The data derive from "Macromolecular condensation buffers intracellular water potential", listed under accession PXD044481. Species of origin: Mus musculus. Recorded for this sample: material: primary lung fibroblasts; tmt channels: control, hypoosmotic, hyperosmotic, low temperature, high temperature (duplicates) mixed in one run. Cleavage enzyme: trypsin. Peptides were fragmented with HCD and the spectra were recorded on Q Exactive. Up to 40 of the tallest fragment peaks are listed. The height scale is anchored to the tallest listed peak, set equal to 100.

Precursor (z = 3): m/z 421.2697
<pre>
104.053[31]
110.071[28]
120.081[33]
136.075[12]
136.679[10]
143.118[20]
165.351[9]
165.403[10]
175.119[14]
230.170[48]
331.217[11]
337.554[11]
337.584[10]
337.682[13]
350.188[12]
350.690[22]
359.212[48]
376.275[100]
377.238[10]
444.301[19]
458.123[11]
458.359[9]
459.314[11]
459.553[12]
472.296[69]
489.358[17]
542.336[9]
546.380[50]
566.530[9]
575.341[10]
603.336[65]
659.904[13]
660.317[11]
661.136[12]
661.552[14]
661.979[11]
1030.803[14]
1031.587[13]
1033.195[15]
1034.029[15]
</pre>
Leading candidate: (tmt)-EIMLGLK(tmt), secure
Intensity explained: 54% | Bond coverage: 6 of 6 | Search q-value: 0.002 | Protein match: Glutamine--fructose-6-phosphate aminotransferase [isomerizing] 1 (Gfpt1, P47856) | Species: Mus musculus | Observed mass: 1260.787 Da | Order not shown by the fragments: none
Fragment matches: M immonium (104.053) | whole tag (230.170) | a1 (331.217) | b1 (359.212) | y1 (376.275) | a2 (444.301) | b2 (472.296) | y2 (489.358) | y3 (546.380) | a3 (575.341) | b3 (603.336)